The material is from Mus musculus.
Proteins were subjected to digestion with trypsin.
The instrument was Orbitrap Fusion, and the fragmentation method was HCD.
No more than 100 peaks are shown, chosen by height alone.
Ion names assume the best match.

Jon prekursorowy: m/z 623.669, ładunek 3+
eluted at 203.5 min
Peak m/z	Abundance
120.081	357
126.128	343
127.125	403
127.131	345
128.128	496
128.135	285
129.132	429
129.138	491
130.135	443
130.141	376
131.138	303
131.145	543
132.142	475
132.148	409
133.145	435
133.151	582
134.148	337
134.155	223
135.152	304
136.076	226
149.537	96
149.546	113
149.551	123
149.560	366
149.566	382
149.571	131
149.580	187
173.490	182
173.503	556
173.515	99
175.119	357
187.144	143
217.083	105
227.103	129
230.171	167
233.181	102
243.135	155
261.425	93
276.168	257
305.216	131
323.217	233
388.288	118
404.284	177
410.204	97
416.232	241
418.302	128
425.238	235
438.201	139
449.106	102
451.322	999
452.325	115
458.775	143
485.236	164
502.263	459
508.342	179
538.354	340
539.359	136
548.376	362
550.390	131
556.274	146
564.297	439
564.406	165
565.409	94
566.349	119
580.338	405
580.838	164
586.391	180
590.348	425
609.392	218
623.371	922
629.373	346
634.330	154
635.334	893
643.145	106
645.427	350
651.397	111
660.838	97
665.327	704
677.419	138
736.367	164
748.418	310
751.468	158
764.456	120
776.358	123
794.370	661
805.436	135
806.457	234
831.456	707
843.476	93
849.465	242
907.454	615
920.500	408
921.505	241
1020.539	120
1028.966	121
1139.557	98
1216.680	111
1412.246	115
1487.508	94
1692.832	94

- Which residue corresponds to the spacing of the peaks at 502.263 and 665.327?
  Taking the difference yields 163.064, in agreement with tyrosine (Y), residue mass 163.063.

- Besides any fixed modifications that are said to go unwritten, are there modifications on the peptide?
  Yes. Modification entry: a TMTpro tag on the N-terminus.

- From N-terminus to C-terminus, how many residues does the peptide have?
  14 residues.

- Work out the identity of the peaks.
  b4 (635.334), b6-H2O (831.456), y5 (665.327), y6 (794.370), y7 (907.454), tag reporter (133.151), tag reporter (131.145), tag reporter (128.128), tag reporter (129.138), tag reporter (132.142), y4 (502.263), tag reporter (130.135), b3 (564.297), tag reporter (133.145), tag reporter (129.132), tag reporter (132.148), tag reporter (127.125), tag reporter (130.141), y1 (175.119), tag reporter (127.131), tag reporter (126.128), tag reporter (134.148), b5 (748.418), tag reporter (135.152), tag reporter (131.138), tag reporter (128.135), y2 (276.168), b6 (849.465), immonium Y (136.076), tag reporter (134.155), y4-NH3 (485.236), cleaved tag (305.216), y6-H2O (776.358), y8 (1020.539)

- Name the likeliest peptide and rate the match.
  (+304.21)-GSDALTLLEYPETR, probability 99%

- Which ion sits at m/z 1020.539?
  It is y8 at m/z 1020.539: the last 8 residues (LLEYPETR), charge 1+.

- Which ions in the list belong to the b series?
  b3, b4, b5 and b6.